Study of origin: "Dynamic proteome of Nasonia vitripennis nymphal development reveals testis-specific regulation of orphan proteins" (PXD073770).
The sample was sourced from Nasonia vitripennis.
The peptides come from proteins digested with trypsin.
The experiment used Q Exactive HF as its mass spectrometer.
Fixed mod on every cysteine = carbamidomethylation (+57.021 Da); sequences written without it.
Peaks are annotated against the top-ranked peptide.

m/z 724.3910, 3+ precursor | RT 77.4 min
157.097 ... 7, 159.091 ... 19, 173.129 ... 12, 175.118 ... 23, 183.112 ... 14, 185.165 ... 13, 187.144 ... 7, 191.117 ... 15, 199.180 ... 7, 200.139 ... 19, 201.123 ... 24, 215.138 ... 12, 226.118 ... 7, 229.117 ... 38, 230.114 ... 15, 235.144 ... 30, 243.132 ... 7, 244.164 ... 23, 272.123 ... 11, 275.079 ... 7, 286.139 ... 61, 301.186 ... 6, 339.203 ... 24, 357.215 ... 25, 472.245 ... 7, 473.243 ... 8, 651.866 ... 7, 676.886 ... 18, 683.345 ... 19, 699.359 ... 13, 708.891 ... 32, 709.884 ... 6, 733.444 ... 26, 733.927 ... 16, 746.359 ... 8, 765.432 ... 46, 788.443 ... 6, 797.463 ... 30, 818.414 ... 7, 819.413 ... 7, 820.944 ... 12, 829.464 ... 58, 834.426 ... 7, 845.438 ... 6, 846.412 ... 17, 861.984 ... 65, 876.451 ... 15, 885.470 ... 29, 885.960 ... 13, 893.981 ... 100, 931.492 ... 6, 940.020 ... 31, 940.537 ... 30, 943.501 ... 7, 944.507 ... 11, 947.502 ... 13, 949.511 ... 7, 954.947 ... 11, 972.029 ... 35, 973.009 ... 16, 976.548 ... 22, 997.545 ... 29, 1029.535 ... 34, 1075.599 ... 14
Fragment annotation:
y1: 175.118
y9: 1075.599
y11^2: 651.866
y12^2: 708.891
y13^2: 765.432
y14^2: 829.464
y15^2: 893.981
y17^2: 972.029
y18^2: 1029.535
b2: 229.117
b3: 286.139
y7-H2O: 845.438
y8-H2O: 944.507
y8-NH3^2: 473.243
y12-CH4SO^2: 676.886
y14-CH4SO^2: 797.463
y14-NH3^2: 820.944
y15-CH4SO^2: 861.984
y15-NH3^2: 885.470
y17-CH4SO^2: 940.020
y18-CH4SO^2: 997.545
a2: 201.123
int. GV: 157.097
int. DGV: 272.123
ID: IDGVEQLNNILVIGM(+15.99)TNRR
How sure: 0.99
PTMs: oxidation on M15
Molecular formula: C91H159N29O30S
Theoretical neutral mass: 2170.1528 Da
Mass error: -0.8 ppm
Matched intensity: 57%
Cleavages seen: 10 of 18
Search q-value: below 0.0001